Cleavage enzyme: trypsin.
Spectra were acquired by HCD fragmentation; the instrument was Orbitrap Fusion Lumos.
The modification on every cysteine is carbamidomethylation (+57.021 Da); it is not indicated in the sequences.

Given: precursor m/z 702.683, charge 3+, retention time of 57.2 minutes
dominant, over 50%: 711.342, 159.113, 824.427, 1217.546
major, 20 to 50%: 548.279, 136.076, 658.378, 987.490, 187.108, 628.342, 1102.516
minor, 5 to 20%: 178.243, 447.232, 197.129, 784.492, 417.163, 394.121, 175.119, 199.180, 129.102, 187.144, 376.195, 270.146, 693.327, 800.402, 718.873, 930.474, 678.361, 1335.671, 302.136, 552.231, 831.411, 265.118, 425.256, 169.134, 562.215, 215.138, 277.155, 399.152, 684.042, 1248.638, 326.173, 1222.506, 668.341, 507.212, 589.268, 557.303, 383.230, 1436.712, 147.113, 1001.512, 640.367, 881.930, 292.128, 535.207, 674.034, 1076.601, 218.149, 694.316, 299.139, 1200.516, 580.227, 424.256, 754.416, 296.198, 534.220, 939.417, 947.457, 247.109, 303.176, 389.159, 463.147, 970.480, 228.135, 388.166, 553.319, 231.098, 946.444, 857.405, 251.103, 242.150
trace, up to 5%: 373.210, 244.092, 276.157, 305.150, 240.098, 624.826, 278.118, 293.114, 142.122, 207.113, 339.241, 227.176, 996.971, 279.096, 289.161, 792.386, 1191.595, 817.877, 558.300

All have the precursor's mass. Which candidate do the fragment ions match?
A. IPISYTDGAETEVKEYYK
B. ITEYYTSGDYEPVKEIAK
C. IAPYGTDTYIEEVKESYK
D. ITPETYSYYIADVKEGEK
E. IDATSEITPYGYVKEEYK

ITEYYTSGDYEPVKEIAK, option B. For the b and y ions, the match counts are 2 for A, 15 for B, 3 for C, 6 for D and 3 for E.

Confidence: 0.99
Ions assigned: y1 +K = 147.113 | y2 +A = 218.149 | y7 = 784.492 | y9 +YE = 1076.601 | y11 +GD = 1248.638 | y11^2 = 624.826 | y12 +S = 1335.671 | y12^2 = 668.341 | y13 +T = 1436.712 | y13^2 = 718.873 | y14^2 +Y = 800.402 | y15^2 +Y = 881.930 | y16^2 +E = 946.444 | y17^2 +T = 996.971 | b2 +IT = 215.138 | y1-H2O = 129.102 | b2-H2O = 197.129 | b3-H2O = 326.173 | a2 = 187.144 | Imm-Y = 136.076
Probable co-eluting peptide: YAGLAVAMANAPEK, charge 2, m/z 703.36; its peaks: y2 = 276.157 | b3 = 292.128 | y3 = 373.210 | y9 = 930.474 | y10 = 1001.512